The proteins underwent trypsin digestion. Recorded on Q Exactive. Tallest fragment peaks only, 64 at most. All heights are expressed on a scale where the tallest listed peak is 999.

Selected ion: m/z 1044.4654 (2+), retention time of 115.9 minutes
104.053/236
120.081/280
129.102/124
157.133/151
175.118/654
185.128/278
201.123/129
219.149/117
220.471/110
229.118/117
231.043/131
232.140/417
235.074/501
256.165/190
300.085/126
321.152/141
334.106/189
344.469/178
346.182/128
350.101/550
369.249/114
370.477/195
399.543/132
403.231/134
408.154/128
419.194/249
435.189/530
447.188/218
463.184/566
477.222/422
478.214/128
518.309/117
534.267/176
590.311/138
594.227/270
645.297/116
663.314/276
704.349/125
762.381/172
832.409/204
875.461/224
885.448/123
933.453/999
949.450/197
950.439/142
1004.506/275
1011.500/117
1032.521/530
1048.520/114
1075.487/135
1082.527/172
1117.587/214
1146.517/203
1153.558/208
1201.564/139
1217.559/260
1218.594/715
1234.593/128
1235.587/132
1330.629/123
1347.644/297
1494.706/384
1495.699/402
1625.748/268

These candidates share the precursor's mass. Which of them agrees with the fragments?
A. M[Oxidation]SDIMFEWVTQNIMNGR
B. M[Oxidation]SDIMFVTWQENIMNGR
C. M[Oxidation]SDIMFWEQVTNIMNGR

Choose A, M[Oxidation]SDIMFEWVTQNIMNGR. The counts of b and y ions that match are 17 for A, 13 for B and 14 for C.

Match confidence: high
Ion assignments:
y1 +R	175.118
y2 +G	232.140
y3 +N	346.182
y4 +M	477.222
y5 +I	590.311
y6 +N	704.349
y7 +Q	832.409
y8 +T	933.453
y9 +V	1032.521
y10 +W	1218.594
y11 +E	1347.644
y12 +F	1494.706
y13 +M	1625.748
b2 +M[Oxidation]S	235.074
b3 +D	350.101
b4 +I	463.184
b5 +M	594.227
y10-NH3	1201.564
a4	435.189
internal VT	201.123
internal DI	229.118
internal MFE	408.154
internal SDIM	447.188
immonium M	104.053
immonium F	120.081
y12 13C	1495.699